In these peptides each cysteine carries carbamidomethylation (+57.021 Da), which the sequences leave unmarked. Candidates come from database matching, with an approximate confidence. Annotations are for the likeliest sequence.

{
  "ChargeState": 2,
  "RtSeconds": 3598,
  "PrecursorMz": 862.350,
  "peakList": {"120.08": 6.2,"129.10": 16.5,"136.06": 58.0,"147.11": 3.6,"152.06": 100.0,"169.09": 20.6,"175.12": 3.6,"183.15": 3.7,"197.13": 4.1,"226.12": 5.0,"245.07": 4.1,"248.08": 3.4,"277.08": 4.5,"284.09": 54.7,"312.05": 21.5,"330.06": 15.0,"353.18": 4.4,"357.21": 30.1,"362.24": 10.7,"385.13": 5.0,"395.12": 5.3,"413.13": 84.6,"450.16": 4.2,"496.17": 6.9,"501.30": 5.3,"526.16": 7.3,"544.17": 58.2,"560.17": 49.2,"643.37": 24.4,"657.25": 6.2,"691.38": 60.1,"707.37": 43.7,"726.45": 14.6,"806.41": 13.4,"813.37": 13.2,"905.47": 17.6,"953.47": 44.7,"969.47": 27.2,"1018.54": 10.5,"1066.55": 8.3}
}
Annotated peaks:
147.11 y1
362.24 y3
691.38 y6
806.41 y7
953.47 y8
1066.55 y9
129.10 y1-18
284.09 b3-98
413.13 b4-98
560.17 b5-98
813.37 parent-98^2
120.08 Imm-F
Putative peptide: [Acetyl]-S[Phospho]GDEM[Oxidation]IFDPTMSKK
Assignment confidence: confident
Chemical formula: C69H111N16O29PS2
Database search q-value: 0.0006
Measured neutral mass: 1722.685 Da

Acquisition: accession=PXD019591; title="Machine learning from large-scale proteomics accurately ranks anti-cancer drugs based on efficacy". Source organism: Homo sapiens. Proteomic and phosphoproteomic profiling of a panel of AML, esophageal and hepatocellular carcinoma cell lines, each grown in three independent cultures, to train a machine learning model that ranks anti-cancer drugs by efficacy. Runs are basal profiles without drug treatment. Sample details: material: cancer cell line. Proteins were subjected to digestion with trypsin. The instrument in this experiment was Q Exactive Plus.